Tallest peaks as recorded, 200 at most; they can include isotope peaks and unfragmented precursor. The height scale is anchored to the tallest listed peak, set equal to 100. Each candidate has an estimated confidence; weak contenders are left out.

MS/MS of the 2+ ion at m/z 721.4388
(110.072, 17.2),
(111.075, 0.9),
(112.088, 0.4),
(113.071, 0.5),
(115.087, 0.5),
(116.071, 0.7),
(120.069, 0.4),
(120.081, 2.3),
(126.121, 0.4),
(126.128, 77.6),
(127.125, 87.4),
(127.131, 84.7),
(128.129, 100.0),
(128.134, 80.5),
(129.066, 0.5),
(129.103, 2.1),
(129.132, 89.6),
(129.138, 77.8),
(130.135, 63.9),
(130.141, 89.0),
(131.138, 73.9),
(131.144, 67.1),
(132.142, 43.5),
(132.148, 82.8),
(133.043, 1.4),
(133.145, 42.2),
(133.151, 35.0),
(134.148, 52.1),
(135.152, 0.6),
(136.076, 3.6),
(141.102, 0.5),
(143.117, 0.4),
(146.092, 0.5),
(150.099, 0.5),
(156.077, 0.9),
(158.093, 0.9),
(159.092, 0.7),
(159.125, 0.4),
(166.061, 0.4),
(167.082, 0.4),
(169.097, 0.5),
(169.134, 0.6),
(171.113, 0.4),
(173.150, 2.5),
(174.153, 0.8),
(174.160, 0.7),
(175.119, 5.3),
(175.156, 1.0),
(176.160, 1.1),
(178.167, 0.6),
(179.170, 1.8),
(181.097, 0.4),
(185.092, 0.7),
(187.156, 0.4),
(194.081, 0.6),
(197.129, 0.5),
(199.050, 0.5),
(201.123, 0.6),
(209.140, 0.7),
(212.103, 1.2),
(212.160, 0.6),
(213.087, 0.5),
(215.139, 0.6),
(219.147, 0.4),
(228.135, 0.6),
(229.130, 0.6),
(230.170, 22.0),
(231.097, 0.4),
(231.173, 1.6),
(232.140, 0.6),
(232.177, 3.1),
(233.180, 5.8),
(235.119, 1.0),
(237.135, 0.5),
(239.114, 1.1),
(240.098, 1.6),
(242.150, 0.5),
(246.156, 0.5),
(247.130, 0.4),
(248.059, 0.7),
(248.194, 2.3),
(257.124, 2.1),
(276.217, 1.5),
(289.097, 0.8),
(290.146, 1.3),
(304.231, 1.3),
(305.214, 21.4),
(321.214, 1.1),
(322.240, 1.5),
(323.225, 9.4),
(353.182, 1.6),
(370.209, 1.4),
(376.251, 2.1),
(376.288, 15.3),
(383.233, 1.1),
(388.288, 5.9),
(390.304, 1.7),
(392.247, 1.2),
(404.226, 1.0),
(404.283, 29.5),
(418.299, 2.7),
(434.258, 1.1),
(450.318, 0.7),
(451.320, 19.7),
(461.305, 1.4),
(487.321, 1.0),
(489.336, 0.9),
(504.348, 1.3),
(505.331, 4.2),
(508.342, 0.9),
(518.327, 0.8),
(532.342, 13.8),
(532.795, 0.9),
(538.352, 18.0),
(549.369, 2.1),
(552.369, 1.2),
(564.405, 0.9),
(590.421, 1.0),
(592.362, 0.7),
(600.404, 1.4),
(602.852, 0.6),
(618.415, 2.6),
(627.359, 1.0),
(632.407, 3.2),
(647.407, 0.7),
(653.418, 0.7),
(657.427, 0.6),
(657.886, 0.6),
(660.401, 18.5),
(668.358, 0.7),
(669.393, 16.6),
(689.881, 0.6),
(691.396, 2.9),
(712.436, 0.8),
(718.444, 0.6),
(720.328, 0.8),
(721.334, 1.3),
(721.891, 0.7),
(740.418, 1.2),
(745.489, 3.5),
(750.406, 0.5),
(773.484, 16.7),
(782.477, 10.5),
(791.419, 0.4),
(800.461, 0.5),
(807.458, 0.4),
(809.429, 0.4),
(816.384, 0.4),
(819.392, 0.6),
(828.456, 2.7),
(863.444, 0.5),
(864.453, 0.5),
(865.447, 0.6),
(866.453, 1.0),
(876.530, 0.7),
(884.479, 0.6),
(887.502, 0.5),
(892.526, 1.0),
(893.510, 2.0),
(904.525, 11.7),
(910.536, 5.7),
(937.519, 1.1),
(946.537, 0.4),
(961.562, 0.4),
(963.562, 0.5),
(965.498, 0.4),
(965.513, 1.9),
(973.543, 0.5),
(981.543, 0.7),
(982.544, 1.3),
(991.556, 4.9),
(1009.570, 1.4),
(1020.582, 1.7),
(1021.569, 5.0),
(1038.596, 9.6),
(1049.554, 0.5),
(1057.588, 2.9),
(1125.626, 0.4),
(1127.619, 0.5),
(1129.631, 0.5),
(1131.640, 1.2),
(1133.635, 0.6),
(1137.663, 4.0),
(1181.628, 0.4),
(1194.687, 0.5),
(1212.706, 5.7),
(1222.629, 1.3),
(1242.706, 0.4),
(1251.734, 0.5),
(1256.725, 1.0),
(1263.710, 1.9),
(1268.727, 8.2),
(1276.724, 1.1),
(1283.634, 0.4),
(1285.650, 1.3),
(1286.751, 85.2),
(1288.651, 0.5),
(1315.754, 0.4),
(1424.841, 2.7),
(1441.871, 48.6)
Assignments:
- reporter, 126.121
- reporter, 126.128
- reporter, 127.125
- reporter, 127.131
- reporter, 128.129
- reporter, 128.134
- reporter, 129.132
- reporter, 129.138
- reporter, 130.135
- reporter, 130.141
- reporter, 131.138
- reporter, 131.144
- reporter, 132.142
- reporter, 132.148
- reporter, 133.145
- reporter, 133.151
- reporter, 134.148
- reporter, 135.152
- tag ion, 305.214
- int. QQL, 370.209
- a1, 376.288
- y4-NH3(2+), 383.233
- b1, 404.283
- y1, 451.320
- a2, 504.348
- b2, 532.342
- y2, 538.352
- a3, 632.407
- b3, 660.401
- y3, 669.393
- prec-H2O(2+), 712.436
- a4, 745.489
- b4, 773.484
- y4, 782.477
- a5, 876.530
- b5-NH3, 887.502
- y5-H2O, 892.526
- y5-NH3, 893.510
- b5, 904.525
- y5, 910.536
- a6, 963.562
- b6-H2O, 973.543
- b6, 991.556
- y6-H2O, 1020.582
- y6-NH3, 1021.569
- y6, 1038.596
- prec, 1441.871
Shortlist: {"[TMTpro]-VQQLMSK[TMTpro]": 0.99}
Formula: C51[13C]14H114N12[15N]4O17S; Error: +0.7 ppm; Share of listed intensity explained: 82%; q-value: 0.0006; Protein match: Eukaryotic translation initiation factor 4 gamma 1 isoform X1 (EIF4G1, A0A9F5MUZ6); Location: 1007-1013; Taxon: Python bivittatus; Neutral mass: 1440.863 Da; Residues the ladder does not order: none

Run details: Derived from Python bivittatus. The proteins underwent trypsin digestion. The instrument in this experiment was Q Exactive HF-X. Processing: isotope clusters collapsed and converted to charge 1; other peaks left as measured.